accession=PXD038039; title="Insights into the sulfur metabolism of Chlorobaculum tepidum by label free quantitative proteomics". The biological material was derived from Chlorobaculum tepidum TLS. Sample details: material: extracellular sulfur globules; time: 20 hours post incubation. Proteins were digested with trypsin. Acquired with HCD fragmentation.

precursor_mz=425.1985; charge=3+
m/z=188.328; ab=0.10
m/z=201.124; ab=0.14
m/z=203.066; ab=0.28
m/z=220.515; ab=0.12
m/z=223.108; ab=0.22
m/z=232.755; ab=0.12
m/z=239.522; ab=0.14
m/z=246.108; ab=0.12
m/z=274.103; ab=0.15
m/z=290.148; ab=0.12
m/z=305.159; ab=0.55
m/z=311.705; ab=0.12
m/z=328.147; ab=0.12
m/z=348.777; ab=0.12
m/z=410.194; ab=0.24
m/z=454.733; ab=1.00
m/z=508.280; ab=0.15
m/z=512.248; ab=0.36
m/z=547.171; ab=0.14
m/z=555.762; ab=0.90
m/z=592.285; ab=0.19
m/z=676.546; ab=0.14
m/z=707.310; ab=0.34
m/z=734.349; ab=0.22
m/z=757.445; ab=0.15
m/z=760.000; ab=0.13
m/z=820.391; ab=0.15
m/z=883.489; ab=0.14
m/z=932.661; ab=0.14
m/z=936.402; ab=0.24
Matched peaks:
- 290.148: y2+
- 305.159: y4++
- 454.733: y7++
- 512.248: y8++
- 555.762: y9++
- 592.285: y4-NH3+
- 707.310: y5-NH3+
- 820.391: y6-NH3+
- 223.108: a2+
- 203.066: internal SD
- 274.103: internal SDA
Likeliest peptide: YSDALDRYDR [0.98]
Modified residues: none
Molecular formula: C54H80N16O20
Theoretical neutral mass: 1272.5735 Da
Mass error: +0.2 ppm
Share of listed intensity explained: 60%
Bonds covered: 5 of 9
Protein: TPR domain protein (CT1998, Q8KB00)
Measured neutral mass: 1272.574 Da
Order not fixed by the main ion series: A4-D6, R7-Y8, D9-R10